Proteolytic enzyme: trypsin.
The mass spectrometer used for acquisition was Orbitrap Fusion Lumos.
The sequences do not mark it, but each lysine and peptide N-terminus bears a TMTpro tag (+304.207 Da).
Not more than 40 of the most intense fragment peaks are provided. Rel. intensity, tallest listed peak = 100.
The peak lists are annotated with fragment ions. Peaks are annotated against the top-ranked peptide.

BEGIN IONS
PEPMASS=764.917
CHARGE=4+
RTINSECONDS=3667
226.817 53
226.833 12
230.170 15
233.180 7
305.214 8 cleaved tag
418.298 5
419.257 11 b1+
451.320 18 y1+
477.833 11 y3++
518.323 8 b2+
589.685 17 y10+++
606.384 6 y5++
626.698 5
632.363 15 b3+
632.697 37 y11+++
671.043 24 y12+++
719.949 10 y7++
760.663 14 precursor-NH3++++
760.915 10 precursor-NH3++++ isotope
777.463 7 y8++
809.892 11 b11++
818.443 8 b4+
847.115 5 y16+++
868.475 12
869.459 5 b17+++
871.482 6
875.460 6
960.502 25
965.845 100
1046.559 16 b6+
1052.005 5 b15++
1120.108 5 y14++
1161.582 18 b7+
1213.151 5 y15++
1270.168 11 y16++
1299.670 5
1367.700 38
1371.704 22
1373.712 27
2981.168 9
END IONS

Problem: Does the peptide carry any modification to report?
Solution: Nope.

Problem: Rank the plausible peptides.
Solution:
  NVNWLDDEGRDQVQEAKK - 0.99

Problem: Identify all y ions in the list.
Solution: y1, y3, y5, y7, y8, y10, y11, y12, y14, y15 and y16.

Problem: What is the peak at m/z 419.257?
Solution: m/z 419.257 represents b1+, namely the first residue (N), charge 1+.

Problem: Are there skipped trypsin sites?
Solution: 2 found, after R10 and K17.

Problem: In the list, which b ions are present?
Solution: b1, b2, b3, b4, b6, b7, b11, b15 and b17.